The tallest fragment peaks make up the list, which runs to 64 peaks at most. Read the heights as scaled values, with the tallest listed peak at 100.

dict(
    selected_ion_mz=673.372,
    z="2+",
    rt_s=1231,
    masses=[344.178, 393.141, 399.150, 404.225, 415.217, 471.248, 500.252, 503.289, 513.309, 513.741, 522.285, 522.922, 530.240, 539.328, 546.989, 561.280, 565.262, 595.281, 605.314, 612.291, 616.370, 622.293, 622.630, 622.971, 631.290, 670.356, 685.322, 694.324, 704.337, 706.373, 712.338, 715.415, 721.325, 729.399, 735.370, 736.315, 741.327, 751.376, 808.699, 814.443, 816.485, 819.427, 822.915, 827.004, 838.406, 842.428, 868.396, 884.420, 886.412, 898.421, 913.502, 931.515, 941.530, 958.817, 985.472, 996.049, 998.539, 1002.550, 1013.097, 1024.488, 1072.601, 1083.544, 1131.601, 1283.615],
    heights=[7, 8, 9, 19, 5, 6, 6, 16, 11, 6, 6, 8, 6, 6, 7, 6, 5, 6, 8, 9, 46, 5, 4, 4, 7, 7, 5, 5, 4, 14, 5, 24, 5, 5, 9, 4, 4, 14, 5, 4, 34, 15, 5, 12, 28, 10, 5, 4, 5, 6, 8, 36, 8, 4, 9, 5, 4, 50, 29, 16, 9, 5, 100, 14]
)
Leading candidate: TIEADTVLVATGR
Assignment confidence: confident
Mods: none; Calculated mass: 1344.7249 Da; Backbone bonds with an ion: 8 of 12; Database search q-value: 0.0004; Protein: Dihydrolipoyl dehydrogenase (P43SY_008754, A0AAD5Q4D6); Order not shown by the fragments: T1-I2, A10-R13
Identified fragments: b3 (344.178) | y4 (404.225) | b4 (415.217) | y5 (503.289) | b5 (530.240) | y6 (616.370) | b6 (631.290) | b7-H2O (712.338) | y8 (816.485) | y9-H2O (913.502) | y9 (931.515) | y10 (1002.550) | y11 (1131.601)

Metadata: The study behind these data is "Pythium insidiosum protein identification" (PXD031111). The sample was obtained from Pythium sp. PV So7. The sample: strain: Pi-S; material: cell-free culture filtrate; medium: Sabouraud dextrose broth; time: 7 days; treatment: 37 °C (body temperature). Proteins were cut into peptides with trypsin. MS instrument: Bruker Daltonics micrOTOF series.